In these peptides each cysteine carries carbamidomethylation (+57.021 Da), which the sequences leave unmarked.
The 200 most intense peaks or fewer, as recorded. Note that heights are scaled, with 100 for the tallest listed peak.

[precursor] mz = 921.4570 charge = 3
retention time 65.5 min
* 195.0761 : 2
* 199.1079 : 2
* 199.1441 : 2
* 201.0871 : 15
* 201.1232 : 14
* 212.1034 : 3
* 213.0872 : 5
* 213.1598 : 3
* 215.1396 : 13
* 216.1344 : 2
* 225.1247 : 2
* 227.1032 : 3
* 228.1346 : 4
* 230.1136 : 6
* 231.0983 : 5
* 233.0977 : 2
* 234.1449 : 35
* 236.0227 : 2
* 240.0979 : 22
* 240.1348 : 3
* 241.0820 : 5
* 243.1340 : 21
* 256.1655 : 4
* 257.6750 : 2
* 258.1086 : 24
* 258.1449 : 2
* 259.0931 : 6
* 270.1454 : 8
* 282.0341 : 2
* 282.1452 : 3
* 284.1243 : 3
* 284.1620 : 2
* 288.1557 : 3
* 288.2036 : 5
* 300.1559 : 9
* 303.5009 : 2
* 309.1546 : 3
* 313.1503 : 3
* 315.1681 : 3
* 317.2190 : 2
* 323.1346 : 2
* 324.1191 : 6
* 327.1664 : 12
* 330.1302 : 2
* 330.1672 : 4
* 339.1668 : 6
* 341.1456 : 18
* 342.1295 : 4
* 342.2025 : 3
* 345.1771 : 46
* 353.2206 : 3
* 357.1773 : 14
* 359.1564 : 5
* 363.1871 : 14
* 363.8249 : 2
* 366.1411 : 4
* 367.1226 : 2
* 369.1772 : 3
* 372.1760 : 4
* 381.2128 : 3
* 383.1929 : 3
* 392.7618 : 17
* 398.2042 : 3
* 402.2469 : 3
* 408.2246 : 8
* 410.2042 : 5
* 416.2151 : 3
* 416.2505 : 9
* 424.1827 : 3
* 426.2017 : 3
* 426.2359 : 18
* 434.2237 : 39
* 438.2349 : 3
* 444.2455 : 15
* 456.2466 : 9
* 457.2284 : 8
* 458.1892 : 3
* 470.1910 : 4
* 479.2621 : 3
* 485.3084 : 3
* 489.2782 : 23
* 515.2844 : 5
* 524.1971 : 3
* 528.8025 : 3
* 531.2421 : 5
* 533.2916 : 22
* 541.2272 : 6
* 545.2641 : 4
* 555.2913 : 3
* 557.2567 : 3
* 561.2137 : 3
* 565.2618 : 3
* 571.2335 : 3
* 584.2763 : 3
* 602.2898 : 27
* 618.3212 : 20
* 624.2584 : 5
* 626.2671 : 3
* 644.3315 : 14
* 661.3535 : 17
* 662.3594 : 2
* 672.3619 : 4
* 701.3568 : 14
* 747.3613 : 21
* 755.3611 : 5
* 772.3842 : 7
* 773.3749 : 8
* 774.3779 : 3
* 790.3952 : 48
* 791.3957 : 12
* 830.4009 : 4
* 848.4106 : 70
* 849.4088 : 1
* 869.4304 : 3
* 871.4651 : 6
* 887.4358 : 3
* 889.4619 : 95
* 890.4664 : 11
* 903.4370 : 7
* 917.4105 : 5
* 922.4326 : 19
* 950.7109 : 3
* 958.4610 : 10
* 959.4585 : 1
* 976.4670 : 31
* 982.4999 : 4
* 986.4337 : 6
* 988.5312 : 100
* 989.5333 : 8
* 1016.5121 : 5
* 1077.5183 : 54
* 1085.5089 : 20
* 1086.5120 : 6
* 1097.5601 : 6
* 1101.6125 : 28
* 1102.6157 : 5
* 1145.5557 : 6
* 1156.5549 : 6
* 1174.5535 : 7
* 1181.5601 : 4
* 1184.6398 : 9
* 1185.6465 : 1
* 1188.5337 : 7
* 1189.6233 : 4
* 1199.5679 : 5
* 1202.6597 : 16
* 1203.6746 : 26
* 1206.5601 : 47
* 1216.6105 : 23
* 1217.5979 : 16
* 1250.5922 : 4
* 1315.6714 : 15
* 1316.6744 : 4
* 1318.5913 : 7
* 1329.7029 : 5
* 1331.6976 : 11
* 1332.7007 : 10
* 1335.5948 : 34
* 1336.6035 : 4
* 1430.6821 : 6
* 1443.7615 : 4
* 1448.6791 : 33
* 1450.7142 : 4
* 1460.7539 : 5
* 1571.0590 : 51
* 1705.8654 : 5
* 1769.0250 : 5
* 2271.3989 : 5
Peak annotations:
234.1449: y2
363.1871: y3
434.2237: y4
533.2916: y5
661.3535: y6
790.3952: y7
889.4619: y8
988.5312: y9
1101.6125: y10
1202.6597: y11
1331.6976: y12
288.1557: b3
345.1771: b4
444.2455: b5
515.2844: b6
644.3315: b7
773.3749: b8
917.4105: b10
1174.5535: b13
216.1344: y2-H2O
416.2151: y4-H2O
258.1449: y5-H2O 2+
772.3842: y7-H2O
1184.6398: y11-H2O
270.1454: b3-H2O
327.1664: b4-H2O
426.2359: b5-H2O
755.3611: b8-H2O
986.4337: b11-H2O
1085.5089: b12-H2O
1156.5549: b13-H2O
416.2505: a5
199.1441: int VV
201.0871: int AE
201.1232: int TV
213.0872: int ET-H2O
213.1598: int LV
215.1396: int TL
228.1346: int QV
230.1136: int EQ-CO
231.0983: int ET
240.0979: int EQ-H2O
241.0820: int EE-H2O
256.1655: int VGV
258.1086: int EQ
259.0931: int EE
282.1452: int VAE-H2O
300.1559: int VAE
315.1681: int GSVA
330.1302: int AEE
339.1668: int VEQ-H2O
341.1456: int QET-H2O
357.1773: int VEQ
359.1564: int QET
456.2466: int VVEQ
458.1892: int AEQE
662.3594: y6 isotope
774.3779: b8 isotope
791.3957: y7 isotope
890.4664: y8 isotope
989.5333: y9 isotope
1086.5120: b12-H2O isotope
1102.6157: y10 isotope
1185.6465: y11-H2O isotope
1332.7007: y12 isotope
Candidate peptides:
- STVGVAEESGSVAEQETLVVEQVAESK (99%)
PTMs: none
Elemental formula: C115H192N30O48
Monoisotopic mass: 2761.3505 Da
Error: -0.5 ppm
Intensity explained: 50%
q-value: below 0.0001

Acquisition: This one is from Schistosoma mansoni. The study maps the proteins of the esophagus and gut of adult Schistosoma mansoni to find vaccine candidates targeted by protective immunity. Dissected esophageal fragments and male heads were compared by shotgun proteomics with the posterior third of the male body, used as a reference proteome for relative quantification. Sample details: material: esophageal fragment; time: adult, 45 days after mouse infection. Proteolytic enzyme: trypsin.